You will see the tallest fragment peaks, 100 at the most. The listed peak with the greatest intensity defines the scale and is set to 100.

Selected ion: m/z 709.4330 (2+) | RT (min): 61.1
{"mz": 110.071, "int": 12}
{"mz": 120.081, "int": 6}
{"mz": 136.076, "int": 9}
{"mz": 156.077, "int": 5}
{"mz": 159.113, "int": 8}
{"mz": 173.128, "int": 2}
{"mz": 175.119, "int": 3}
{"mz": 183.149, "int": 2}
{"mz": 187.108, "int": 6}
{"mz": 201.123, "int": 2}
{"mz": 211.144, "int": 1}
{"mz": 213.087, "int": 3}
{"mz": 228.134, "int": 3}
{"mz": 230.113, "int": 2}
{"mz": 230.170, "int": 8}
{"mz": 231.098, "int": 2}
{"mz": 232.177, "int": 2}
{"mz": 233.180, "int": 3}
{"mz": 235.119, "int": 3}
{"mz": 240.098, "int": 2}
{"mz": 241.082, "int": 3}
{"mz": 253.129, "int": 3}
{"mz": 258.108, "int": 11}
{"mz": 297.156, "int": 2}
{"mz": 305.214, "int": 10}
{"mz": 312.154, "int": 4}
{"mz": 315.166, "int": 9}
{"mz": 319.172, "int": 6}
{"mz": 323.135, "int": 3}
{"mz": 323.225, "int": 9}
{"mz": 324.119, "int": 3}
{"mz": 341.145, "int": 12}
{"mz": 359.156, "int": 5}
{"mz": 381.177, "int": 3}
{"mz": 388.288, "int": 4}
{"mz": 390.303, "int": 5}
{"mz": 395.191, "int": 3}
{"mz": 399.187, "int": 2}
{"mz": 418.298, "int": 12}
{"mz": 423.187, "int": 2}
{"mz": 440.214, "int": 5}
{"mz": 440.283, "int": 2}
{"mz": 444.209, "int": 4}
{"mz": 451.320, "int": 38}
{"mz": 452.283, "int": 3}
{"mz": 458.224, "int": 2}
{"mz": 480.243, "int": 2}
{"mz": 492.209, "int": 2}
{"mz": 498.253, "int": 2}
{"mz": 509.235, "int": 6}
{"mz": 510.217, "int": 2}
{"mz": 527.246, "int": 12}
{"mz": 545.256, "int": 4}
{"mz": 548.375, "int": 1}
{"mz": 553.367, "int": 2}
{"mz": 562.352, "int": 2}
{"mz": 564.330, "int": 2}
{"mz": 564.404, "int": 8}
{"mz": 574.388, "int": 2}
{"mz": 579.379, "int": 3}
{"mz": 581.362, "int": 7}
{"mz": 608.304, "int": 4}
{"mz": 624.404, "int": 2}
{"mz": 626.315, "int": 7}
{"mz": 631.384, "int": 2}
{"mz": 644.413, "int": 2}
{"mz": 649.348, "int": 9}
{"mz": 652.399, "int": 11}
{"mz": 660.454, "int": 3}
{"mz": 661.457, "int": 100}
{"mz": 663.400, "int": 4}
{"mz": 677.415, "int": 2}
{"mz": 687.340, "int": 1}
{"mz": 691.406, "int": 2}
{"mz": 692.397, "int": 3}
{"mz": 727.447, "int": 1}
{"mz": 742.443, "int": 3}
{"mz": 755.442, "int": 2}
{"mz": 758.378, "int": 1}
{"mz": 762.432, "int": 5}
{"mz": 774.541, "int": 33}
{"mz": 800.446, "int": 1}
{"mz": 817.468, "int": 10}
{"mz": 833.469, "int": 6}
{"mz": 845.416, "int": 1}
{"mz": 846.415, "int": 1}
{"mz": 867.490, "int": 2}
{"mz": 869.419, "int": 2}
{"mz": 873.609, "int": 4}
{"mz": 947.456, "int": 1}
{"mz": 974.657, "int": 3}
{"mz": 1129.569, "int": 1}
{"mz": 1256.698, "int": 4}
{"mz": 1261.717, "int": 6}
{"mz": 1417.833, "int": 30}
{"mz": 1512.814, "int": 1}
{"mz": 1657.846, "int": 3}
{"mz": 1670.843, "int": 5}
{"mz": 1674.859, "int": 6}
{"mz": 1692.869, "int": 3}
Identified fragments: 451.320 y1 +K(+304.21), 564.404 y2 +I, 661.457 y3 +P, 774.541 y4 +L, 873.609 y5 +V, 974.657 y6 +T, 187.108 b2 +SV, 315.166 b3 +Q, 444.209 b4 +E, 545.256 b5 +T, 297.156 b3-H2O, 527.246 b5-H2O, 626.315 b6-H2O, 159.113 a2, 173.128 int. TV-CO, 183.149 int. LP-CO, 201.123 int. TV, 211.144 int. LP, 213.087 int. ET-H2O, 228.134 int. VQ, 230.113 int. QE-CO, 231.098 int. ET, 240.098 int. QE-H2O, 258.108 int. QE, 341.145 int. QET-H2O, 359.156 int. QET, 458.224 int. VQET, 305.214 intact tag
Sequence: SVQETVLPIK(+304.21) [very strong, 99%]
Modified residues: a TMTpro tag on K10; Molecular formula: C58[13C]7H113N13[15N]2O19; Monoisotopic mass: 1416.8513 Da; Error: +0.1 ppm; Backbone bonds with an ion: 8 of 9; Neutral mass: 1416.851 Da; Residues the ladder does not order: S1-V2

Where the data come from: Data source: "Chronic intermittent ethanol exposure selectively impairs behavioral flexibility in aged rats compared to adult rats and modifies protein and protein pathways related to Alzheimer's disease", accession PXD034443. Sample species: Rattus norvegicus. The sample was digested using trypsin. Mass spectrometer: Q Exactive HF.